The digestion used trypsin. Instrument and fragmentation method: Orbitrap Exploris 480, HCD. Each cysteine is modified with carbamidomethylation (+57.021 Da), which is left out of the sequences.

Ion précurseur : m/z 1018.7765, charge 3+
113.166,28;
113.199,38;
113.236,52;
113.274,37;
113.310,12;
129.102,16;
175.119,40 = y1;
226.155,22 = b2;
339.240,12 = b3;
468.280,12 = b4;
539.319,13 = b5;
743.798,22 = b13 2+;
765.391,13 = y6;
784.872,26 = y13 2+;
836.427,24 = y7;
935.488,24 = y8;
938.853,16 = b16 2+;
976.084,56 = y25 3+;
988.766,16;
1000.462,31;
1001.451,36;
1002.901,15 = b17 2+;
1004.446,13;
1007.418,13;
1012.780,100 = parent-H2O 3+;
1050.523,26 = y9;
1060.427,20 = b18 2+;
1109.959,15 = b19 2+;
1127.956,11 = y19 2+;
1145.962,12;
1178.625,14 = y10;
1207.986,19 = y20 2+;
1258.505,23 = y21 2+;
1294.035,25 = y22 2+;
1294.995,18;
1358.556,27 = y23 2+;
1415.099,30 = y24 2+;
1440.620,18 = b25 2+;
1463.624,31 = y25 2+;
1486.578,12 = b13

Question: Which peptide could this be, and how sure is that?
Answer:
#1 KPLEATCCCGGHDTCEKDVATLNFDR (99%)